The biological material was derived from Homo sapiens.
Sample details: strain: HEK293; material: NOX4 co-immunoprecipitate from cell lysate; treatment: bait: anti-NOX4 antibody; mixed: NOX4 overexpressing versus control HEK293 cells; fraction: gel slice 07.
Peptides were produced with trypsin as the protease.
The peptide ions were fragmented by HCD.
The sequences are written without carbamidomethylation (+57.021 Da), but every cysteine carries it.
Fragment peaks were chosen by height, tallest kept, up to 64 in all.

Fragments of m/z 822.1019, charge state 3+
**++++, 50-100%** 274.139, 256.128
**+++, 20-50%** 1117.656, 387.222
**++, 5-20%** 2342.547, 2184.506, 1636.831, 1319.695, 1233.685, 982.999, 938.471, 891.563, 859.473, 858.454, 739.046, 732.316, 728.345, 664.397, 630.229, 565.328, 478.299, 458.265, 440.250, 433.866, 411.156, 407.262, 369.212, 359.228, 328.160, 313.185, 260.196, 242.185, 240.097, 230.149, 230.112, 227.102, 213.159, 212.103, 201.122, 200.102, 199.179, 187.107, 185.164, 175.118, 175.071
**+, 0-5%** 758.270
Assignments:
ion	m/z
b3-H2O	256.13
b3	274.14
b4	387.22
y10	1117.66
y17-NH3++	938.47
internal-VL	213.16
y2	260.20
y5	565.33
internal-AQ	200.10
b4-H2O	369.21
y15	1636.83
internal-QT-H2O	212.10
a4	359.23
y6	664.40
internal-VL-CO	185.16
b2	175.07
internal-PE	227.10
internal-IAQ	313.19
y4	478.30
y3	407.26
internal-SV	187.11
internal-QT	230.11
y8	891.56
y2-H2O	242.19
internal-AQQ	328.16
Likeliest peptide: SSVLIAQQTDTSDPEKVVSAFLK with an M+1 precursor 90%
Mods: none | Chemical formula: C108H179N27O38 | Intensity explained: 76% | Bond coverage: 11 of 22 | Protein match: Ran GTPase-activating protein 1 (RANGAP1, P46060) | Protein positions: 453-475